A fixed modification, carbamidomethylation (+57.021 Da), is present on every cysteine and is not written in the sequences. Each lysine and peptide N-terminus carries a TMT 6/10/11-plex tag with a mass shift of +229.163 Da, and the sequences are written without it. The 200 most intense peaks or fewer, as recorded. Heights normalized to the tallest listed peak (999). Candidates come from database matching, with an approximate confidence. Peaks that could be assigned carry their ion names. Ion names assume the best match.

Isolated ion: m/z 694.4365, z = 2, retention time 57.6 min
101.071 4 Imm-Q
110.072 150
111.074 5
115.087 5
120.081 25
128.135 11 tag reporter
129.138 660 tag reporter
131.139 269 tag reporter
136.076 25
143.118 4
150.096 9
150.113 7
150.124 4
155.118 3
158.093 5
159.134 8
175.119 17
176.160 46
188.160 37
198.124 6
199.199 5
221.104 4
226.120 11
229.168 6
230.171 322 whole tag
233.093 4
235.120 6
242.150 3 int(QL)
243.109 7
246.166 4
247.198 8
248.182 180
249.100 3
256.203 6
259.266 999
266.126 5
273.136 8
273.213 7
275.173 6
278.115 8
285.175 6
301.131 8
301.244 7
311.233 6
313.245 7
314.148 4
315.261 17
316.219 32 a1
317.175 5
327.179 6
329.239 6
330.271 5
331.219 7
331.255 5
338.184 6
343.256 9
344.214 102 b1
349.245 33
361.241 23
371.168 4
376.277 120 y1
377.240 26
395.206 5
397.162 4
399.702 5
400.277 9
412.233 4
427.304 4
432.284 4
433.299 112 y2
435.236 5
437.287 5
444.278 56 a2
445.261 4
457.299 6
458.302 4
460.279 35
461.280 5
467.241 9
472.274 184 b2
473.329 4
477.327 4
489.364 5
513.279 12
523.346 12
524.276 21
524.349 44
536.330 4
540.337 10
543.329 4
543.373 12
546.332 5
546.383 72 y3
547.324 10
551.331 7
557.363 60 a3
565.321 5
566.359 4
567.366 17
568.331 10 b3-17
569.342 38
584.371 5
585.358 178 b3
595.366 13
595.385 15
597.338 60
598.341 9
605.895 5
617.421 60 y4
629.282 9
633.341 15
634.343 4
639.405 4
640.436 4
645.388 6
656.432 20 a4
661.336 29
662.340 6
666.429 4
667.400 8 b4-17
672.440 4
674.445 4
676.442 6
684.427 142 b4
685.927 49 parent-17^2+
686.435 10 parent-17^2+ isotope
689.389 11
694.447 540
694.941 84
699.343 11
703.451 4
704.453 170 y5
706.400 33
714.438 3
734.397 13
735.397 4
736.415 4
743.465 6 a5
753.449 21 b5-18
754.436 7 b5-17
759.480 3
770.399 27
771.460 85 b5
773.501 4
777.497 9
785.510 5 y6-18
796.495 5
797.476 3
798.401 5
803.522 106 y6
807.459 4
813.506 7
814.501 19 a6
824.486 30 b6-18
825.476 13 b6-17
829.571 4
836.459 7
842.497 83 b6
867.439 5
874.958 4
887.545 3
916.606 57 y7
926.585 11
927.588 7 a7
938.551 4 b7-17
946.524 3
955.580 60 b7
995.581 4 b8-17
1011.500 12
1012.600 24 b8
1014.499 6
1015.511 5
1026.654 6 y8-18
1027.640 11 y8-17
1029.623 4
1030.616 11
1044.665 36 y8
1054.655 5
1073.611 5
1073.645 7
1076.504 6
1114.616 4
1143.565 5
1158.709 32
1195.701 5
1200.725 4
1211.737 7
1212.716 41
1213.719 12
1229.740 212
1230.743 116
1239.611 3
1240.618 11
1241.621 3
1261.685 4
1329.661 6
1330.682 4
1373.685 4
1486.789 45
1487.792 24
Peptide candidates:
- NQLVSALGK [confident]
Explained intensity: 46%; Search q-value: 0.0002; Protein: Pectate lyase (pel, P39116); Residues: 60-68; Measured neutral mass: 1386.858 Da

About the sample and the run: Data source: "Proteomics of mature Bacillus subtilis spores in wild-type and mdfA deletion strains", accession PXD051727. Source species: Bacillus subtilis PY79. Sample details: strain: PY79; material: mature spores; extract: high pH reversed-phase peptide fraction; fraction: 7. Digestion: trypsin. The data come from Orbitrap Fusion.